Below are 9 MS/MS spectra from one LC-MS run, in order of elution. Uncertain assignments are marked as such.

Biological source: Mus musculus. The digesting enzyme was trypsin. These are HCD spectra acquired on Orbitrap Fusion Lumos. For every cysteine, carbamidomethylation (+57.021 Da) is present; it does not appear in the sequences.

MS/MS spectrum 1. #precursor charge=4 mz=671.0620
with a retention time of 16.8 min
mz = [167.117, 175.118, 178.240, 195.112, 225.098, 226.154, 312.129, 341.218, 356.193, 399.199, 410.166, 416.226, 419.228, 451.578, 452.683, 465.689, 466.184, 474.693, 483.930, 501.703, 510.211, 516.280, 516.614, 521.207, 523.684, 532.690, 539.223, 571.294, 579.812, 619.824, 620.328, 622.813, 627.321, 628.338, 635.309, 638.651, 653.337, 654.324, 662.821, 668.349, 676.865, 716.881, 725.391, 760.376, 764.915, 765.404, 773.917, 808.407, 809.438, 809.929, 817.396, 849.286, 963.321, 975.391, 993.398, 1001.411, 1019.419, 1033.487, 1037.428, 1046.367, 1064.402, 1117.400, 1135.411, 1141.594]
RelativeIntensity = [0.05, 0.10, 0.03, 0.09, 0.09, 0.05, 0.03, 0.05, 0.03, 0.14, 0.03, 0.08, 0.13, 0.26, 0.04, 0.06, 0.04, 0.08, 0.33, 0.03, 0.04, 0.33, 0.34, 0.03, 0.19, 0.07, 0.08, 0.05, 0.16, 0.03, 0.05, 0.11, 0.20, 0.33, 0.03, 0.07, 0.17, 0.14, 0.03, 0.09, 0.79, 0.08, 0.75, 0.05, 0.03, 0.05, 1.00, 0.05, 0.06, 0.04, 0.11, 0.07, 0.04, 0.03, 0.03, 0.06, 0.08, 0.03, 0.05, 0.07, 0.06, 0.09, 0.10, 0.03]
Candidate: SHSGTS[Phospho]PDNTAPPPPPPRPQPSHSR - 0.70; else SHSGT[Phospho]SPDNTAPPPPPPRPQPSHSR - 0.15; else SHS[Phospho]GTSPDNTAPPPPPPRPQPSHSR - 0.05
The peaks do not settle the modification site.
Assignments for the leading candidate: 175.118: y1, 808.407: y7, 579.812: y10++, 628.338: y11++, 419.228: y11+++, 676.865: y12++, 451.578: y12+++, 725.391: y13++, 483.930: y13+++, 773.917: y14++, 516.280: y14+++, 809.438: y15++, 225.098: b2, 312.129: b3, 849.286: b8, 963.321: b9, 532.690: b10++, 1135.411: b11, 1141.594: y10-NH3, 571.294: y10-NH3++, 619.824: y11-NH3++, 668.349: y12-NH3++, 716.881: y13-NH3++, 764.915: y14-H2O++, 765.404: y14-NH3++, 539.223: b6-H3PO4, 1046.367: b10-H2O, 523.684: b10-H2O++, 1037.428: b11-H3PO4, 1117.400: b11-H2O, 167.117: int. PP-CO, 195.112: int. PP, 516.614: y14+++ isotope

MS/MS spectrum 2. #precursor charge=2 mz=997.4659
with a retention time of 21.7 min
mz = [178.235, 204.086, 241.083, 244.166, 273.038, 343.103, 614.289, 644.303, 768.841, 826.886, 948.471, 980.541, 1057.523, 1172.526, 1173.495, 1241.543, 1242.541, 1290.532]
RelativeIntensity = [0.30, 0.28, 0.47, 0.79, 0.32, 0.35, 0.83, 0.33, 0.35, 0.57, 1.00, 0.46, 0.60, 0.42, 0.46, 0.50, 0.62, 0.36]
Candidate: RSPSADQSLDDS[Phospho]PSKVPK - 0.45; else RSPSADQSLDDSPS[Phospho]KVPK - 0.15
The peaks do not settle the modification site.
Assignments for the leading candidate: 244.166: y2, 614.289: b6, 1172.526: b11, 1241.543: b12-H3PO4, 826.886: b16-H3PO4++, 948.471: precursor-H3PO4++, 1242.541: b12-H3PO4 isotope

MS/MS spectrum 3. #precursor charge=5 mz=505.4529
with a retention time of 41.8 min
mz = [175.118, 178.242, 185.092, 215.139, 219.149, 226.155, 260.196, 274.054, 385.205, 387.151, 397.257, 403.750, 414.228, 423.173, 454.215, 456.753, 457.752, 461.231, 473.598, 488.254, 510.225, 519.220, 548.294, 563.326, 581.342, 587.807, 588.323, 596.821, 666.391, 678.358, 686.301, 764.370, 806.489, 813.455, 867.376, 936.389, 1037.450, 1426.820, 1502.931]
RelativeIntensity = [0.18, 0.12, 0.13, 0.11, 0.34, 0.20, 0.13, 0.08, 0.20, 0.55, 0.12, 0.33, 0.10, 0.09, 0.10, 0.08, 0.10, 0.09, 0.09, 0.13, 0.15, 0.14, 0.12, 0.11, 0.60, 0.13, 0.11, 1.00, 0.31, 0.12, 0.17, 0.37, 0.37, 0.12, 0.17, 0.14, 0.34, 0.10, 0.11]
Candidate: VRS[Phospho]PPSYSTLYPSSDPKPSHLK - 0.85
Intensity explained: 65% | Bond coverage: 9 of 21
Assignments: 260.196: y2, 397.257: y3, 581.342: y5, 806.489: y7, 403.750: y7++, 548.294: y10++, 596.821: y11++, 678.358: y12++, 423.173: b3, 867.376: b7, 563.326: y5-H2O, 686.301: b6-H2O, 385.205: b7-H3PO4++, 936.389: b8-H2O, 1037.450: b9-H2O, 519.220: b9-H2O++, 185.092: int. PS, 215.139: int. TL, 226.155: int. PK, 387.151: int. PSSD

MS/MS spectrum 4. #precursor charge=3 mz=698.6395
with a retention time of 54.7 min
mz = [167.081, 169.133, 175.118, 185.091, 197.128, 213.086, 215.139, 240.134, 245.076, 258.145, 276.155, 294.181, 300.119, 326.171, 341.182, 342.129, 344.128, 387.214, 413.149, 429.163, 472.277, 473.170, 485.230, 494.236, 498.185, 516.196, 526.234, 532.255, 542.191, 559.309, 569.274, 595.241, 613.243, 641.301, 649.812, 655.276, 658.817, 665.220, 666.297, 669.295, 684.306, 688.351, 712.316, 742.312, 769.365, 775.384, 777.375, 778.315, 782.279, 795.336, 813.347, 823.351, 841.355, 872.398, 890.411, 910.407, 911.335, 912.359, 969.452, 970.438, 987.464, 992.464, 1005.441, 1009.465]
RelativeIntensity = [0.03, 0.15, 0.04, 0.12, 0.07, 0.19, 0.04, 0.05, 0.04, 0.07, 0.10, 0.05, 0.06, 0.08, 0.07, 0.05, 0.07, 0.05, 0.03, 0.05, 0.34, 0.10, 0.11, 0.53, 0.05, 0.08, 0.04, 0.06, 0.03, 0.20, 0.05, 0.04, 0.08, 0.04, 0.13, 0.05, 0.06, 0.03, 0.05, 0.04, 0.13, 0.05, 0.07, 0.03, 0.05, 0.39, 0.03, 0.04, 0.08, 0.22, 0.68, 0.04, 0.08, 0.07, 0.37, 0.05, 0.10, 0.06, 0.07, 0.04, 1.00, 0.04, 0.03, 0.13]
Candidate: ASLS[Phospho]PMDEPVPDSESPVEK - 0.90; else AS[Phospho]LSPMDEPVPDSESPVEK - 0.10
The peaks do not settle the modification site.
Intensity explained: 79% | Bond coverage: 8 of 18
Assignments for the leading candidate: 276.155: y2, 472.277: y4, 559.309: y5, 688.351: y6, 775.384: y7, 890.411: y8, 987.464: y9, 494.236: y9++, 782.279: b7, 258.145: y2-H2O, 872.398: y8-H2O, 969.452: y9-H2O, 970.438: y9-NH3, 485.230: y9-H2O++, 341.182: b4-H3PO4, 569.274: b6-H3PO4, 684.306: b7-H3PO4, 813.347: b8-H3PO4, 910.407: b9-H3PO4, 1009.465: b10-H3PO4, 167.081: int. SP-H2O, 169.133: int. PV-CO, 185.091: int. SP, 197.128: int. PV, 213.086: int. PD, 245.076: int. DE, 294.181: int. PVP, 300.119: int. PDS, 326.171: int. EPV, 342.129: int. DEP, 344.128: int. PMD, 429.163: int. PDSE, 473.170: int. PMDE, 516.196: int. PDSES, 613.243: int. PDSESP, 669.295: int. PMDEPV

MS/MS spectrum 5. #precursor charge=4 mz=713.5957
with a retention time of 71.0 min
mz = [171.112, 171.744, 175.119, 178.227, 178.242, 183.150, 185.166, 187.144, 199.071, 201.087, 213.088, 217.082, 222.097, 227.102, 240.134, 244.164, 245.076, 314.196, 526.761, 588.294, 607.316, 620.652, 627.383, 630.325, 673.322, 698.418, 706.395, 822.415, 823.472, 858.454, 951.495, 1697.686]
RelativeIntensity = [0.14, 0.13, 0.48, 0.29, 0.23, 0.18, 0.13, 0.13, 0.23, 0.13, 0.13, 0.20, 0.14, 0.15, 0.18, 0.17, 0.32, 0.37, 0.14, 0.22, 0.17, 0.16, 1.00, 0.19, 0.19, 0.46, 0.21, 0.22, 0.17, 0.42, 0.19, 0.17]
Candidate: IVEHQVLMKTVCGT[Phospho]PGYCAPEILR - 0.75; else IVEHQVLMKT[Phospho]VCGTPGYCAPEILR - 0.15
The peaks do not settle the modification site.
Assignments for the leading candidate: 175.119: y1, 627.383: y5, 314.196: y5++, 698.418: y6, 858.454: y7, 588.294: y10++, 240.134: b4++, 607.316: b5, 706.395: b6, 185.166: a2, 227.102: int. PE

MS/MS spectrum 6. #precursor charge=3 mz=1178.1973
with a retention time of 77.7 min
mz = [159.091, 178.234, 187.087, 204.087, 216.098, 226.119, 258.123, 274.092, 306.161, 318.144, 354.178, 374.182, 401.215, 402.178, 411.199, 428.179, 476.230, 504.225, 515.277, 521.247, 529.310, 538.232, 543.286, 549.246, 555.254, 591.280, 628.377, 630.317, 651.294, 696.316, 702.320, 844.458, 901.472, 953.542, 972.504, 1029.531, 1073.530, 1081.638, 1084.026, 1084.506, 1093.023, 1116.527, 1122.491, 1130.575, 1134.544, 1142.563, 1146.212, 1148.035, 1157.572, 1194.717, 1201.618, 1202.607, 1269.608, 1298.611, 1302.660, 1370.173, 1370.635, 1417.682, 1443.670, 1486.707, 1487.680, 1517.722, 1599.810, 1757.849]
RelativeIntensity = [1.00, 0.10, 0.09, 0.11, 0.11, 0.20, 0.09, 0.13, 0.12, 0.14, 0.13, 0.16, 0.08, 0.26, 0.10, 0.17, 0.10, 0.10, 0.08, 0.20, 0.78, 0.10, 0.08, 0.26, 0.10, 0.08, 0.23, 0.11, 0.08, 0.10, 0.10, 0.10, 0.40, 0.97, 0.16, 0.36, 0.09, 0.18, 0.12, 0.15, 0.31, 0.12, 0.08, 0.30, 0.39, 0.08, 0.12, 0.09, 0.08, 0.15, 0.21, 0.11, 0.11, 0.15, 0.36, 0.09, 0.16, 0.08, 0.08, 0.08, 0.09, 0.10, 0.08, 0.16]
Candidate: SGAWFFGSGPQQPSQDGTLS[Phospho]DTATGAGSEVPREK - 0.70; else SGAWFFGSGPQQPS[Phospho]QDGTLSDTATGAGSEVPREK - 0.15; else SGAWFFGSGPQQPSQDGT[Phospho]LSDTATGAGSEVPREK - 0.10
The peaks do not settle the modification site.
Assignments for the leading candidate: 529.310: y4, 628.377: y5, 844.458: y7, 901.472: y8, 972.504: y9, 1029.531: y10, 515.277: y10++, 1130.575: y11, 1201.618: y12, 1302.660: y13, 1417.682: y14, 216.098: b3, 402.178: b4, 549.246: b5, 696.316: b6, 1122.491: b11, 1486.707: y15-H3PO4, 1599.810: y16-H3PO4, 1757.849: y18-H3PO4, 1093.023: y22-H3PO4++, 1269.608: y25-H3PO4++, 1443.670: y29-H3PO4++, 374.182: a4, 521.247: a5, 226.119: int. PQ, 258.123: int. AW, 354.178: int. PQQ, 411.199: int. GPQQ, 428.179: int. PSQD, 159.091: immonium W

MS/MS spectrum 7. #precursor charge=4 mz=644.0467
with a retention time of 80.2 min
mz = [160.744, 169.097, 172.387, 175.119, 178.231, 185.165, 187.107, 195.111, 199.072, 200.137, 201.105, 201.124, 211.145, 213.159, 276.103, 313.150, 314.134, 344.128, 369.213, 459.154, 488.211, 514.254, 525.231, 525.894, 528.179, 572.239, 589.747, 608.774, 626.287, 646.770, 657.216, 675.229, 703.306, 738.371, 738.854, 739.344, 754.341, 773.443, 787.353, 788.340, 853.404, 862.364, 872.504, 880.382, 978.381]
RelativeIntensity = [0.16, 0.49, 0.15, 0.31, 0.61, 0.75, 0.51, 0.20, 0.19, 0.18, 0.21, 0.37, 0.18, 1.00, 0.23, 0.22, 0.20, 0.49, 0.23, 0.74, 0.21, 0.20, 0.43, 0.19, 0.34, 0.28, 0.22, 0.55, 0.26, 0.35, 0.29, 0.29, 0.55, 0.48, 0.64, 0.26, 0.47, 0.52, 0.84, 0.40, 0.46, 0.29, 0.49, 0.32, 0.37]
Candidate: LVLPMDDSEPALNSLDDTRHS[Phospho]PA - 0.80; else LVLPMDDSEPALNSLDDT[Phospho]RHSPA - 0.05
The peaks do not settle the modification site.
Assignments for the leading candidate: 187.107: y2, 978.381: y8, 589.747: y10++, 646.770: y11++, 703.306: y12++, 787.353: y14++, 525.231: y14+++, 213.159: b2, 169.097: y2-H2O, 880.382: y8-H3PO4, 738.371: y14-H3PO4++, 853.404: b8-H2O, 185.165: a2, 314.134: int. SEP, 344.128: int. PMD, 459.154: int. PMDD, 488.211: int. DDTR, 675.229: int. PMDDSE

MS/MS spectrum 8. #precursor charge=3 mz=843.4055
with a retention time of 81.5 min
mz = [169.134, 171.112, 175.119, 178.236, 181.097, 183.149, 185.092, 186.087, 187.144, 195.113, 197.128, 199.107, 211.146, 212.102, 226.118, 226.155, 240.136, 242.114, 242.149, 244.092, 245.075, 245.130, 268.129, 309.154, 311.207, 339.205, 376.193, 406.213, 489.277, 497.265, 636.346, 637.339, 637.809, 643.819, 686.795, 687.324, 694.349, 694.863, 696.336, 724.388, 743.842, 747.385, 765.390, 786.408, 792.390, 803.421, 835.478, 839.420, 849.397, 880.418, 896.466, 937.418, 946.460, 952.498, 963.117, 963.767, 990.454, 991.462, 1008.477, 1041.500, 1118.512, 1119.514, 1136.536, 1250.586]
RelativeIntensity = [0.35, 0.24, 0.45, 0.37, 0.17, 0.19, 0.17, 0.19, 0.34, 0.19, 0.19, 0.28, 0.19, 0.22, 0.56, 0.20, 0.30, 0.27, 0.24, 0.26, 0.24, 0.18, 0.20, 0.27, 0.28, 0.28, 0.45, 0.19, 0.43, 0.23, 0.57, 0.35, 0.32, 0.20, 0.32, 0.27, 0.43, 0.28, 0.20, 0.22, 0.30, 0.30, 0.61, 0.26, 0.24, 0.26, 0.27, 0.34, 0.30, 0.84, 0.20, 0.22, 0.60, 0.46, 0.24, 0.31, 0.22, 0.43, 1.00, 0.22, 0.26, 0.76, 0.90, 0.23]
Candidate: GLS[Phospho]VEKQDLQTLQQDEFLNSR - 0.99
Intensity explained: 43% | Bond coverage: 9 of 20
Assignments: 175.119: y1, 376.193: y3, 489.277: y4, 636.346: y5, 765.390: y6, 880.418: y7, 1008.477: y8, 1136.536: y9, 171.112: b2, 747.385: y6-H2O, 990.454: y8-H2O, 1118.512: y9-H2O, 1119.514: y9-NH3, 240.136: b3-H3PO4, 339.205: b4-H3PO4, 839.420: b8-H3PO4, 952.498: b9-H3PO4, 242.149: int. LQ, 244.092: int. QD, 245.075: int. DE

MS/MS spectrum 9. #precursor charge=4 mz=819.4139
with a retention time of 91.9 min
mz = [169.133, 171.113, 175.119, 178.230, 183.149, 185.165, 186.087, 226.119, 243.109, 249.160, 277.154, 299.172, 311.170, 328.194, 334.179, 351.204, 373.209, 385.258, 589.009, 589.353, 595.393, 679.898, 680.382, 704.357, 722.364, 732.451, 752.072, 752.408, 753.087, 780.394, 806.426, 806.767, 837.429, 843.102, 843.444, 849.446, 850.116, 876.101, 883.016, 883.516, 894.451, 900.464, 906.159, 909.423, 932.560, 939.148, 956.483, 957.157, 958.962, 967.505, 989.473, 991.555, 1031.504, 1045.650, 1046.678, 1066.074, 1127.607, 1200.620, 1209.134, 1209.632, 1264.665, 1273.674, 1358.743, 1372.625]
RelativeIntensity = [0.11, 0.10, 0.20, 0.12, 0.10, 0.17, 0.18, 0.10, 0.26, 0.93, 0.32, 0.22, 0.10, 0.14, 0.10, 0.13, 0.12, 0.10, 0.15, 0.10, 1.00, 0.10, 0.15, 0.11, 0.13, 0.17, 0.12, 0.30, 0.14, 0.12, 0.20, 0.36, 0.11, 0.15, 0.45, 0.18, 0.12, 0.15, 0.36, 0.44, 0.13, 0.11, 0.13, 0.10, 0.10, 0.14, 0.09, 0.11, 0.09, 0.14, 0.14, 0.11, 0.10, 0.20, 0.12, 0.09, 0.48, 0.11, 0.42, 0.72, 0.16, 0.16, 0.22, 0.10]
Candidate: YLGQGLQYGS[Phospho]FTDLRHPTDLLSHPLPLR - 0.70; else YLGQGLQYGSFT[Phospho]DLRHPTDLLSHPLPLR - 0.20
The peaks do not settle the modification site.
Assignments for the leading candidate: 175.119: y1, 385.258: y3, 595.393: y5, 732.451: y6, 932.560: y8, 1045.650: y9, 679.898: y12++, 883.016: y15++, 589.009: y15+++, 277.154: b2, 334.179: b3, 1127.607: y20-H3PO4++, 1209.134: y21-H3PO4++, 249.160: a2, 243.109: int. GQG, 299.172: int. LGQ, 883.516: y15++ isotope, 1209.632: y21-H3PO4++ isotope